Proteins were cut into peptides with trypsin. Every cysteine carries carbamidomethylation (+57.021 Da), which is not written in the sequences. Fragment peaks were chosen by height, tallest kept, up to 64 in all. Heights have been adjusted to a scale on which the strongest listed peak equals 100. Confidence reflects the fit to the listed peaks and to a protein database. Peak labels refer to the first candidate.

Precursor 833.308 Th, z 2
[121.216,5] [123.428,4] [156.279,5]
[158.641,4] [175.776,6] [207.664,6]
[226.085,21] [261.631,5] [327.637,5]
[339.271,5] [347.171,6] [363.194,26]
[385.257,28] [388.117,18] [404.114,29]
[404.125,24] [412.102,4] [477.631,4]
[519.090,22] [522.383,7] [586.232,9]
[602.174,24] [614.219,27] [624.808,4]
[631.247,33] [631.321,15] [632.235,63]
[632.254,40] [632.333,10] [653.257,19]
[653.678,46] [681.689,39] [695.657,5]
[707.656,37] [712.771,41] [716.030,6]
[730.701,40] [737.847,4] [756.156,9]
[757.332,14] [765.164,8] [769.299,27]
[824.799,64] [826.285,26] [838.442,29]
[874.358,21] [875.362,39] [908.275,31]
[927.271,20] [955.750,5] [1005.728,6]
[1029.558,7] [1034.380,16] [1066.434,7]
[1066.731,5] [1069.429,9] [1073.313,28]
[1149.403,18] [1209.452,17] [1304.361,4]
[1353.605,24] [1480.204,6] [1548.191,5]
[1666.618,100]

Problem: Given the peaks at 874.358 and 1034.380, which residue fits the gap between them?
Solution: The two peaks differ by 160.022; this matches cysteine (C) with carbamidomethylation, residue mass 160.031.

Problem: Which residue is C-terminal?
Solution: That is arginine (R).

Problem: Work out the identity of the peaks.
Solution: 385.257 is y3 | 631.321 is y5 | 874.358 is y6 | 1034.380 is y7 | 1149.403 is y8 | 404.125 is b3 | 632.235 is b5 | 226.085 is b2-H2O | 614.219 is b5-H2O | 824.799 is p-NH3++

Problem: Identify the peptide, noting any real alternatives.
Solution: ENCLDCY[+79.9663]MDPLR, confident

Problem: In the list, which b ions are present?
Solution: b3 and b5.

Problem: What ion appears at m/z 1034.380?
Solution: The signal at m/z 1034.380 is annotated y7: the last 7 residues (CYMDPLR), charge 1+.